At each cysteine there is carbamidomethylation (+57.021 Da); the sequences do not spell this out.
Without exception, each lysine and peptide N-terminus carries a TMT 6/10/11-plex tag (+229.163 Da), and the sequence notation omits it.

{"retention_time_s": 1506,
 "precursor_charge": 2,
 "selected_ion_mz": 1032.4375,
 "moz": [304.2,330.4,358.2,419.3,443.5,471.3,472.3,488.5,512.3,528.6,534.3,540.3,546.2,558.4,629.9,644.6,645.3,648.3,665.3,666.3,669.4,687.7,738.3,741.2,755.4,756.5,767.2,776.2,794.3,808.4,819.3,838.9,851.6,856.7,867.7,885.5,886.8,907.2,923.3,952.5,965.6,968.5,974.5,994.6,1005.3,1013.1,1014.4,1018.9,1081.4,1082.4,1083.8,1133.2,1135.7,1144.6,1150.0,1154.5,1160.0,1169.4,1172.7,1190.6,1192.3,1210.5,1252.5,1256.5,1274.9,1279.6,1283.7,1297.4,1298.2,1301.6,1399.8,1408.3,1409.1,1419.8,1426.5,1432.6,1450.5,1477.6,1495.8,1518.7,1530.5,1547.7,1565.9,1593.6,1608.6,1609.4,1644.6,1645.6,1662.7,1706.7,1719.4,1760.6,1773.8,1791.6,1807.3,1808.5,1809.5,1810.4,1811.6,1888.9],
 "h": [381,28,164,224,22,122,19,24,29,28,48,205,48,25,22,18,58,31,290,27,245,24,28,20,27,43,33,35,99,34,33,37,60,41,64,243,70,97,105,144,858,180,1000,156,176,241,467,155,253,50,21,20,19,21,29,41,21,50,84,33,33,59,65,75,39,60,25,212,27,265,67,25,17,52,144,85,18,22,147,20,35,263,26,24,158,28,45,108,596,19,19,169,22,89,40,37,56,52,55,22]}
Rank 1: QLS[Phospho]ESESSLEMDDER, probability 80% or QLSES[Phospho]ESSLEMDDER, probability 20%
The site of the modification is ambiguous.
Source protein: Coiled-coil domain-containing protein 6 (CCDC6, Q16204)
Position in protein: 321-335
Observed mass: 2062.860 Da
Explained peaks, assuming the first:
y2 304.2
y3 419.3
y4 534.3
y5 665.3
y6 794.3
y7 907.2
y8 994.6
y9 1081.4
y10 1210.5
y11 1297.4
y12 1426.5
y13 1593.6
y14 1706.7
b1 358.2
b2 471.3
b4 767.2
b10 1399.8
b11 1530.5
b12 1645.6
b13 1760.6
y5-NH3 648.3
y6-H2O 776.2
y13-H3PO4 1495.8
y14-H3PO4 1608.6
b3-H3PO4 540.3
b4-H3PO4 669.4
b5-H3PO4 756.5
b6-H3PO4 885.5
b6-H2O 965.6
b9-H3PO4 1172.7
b9-H2O 1252.5
b10-H3PO4 1301.6
b11-H3PO4 1432.6
b12-H3PO4 1547.7
b13-H3PO4 1662.7
b14-H3PO4 1791.6
a1 330.4
a2 443.5
b2 M+1 472.3
y5 M+1 666.3
y9 M+1 1082.4
y14-H3PO4 M+1 1609.4

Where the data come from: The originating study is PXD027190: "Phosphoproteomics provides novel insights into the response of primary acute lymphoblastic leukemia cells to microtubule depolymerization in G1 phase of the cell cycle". The material is from Homo sapiens. The study asks which protein expression and phosphorylation changes follow microtubule depolymerization by vincristine in G1-phase primary acute lymphoblastic leukemia cells. Elutriated G1 cells were treated with vehicle or vincristine for 12 h, with or without palbociclib pretreatment to block death induction, in biological triplicate and measured by TMT-multiplexed phosphoproteomics and total proteomics. Cleaved with trypsin. Instrument used: Orbitrap Fusion Lumos. MS2 resolution: low (0.5 m/z tolerance).